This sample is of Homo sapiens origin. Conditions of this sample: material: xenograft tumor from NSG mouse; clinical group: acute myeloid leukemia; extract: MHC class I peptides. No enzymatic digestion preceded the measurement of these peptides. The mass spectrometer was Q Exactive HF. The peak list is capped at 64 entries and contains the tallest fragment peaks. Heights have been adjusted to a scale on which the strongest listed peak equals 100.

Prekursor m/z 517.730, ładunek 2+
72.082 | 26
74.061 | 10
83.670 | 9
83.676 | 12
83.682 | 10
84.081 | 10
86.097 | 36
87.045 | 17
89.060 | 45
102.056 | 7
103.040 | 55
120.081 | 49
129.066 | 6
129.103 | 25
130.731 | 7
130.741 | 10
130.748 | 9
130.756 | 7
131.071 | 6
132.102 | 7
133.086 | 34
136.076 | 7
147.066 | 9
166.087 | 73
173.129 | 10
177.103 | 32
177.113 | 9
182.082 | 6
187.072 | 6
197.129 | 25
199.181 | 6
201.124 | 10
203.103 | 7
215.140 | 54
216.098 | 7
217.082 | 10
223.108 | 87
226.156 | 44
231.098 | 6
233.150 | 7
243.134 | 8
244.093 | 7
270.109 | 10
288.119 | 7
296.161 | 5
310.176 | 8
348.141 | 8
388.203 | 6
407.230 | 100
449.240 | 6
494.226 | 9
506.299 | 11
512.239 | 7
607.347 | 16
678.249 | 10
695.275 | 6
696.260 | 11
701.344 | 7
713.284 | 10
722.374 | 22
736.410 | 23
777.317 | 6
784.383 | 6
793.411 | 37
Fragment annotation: 166.087 is y1+; 223.108 is y2+; 244.093 is b2+; 713.284 is b7+; 695.275 is b7-H2O+; 696.260 is b7-NH3+; 216.098 is a2+; 72.082 is V immonium; 102.056 is E immonium; 120.081 is F immonium
Putative peptide: NEGPNNSVGF
Probability correct: 90%
Theoretical neutral mass: 1033.4465 Da; Explained intensity: 24%; Protein match: Nuclear receptor coactivator 1 (NCOA1, Q15788); Position in protein: 545-554; Species: Homo sapiens; Neutral mass: 1033.445 Da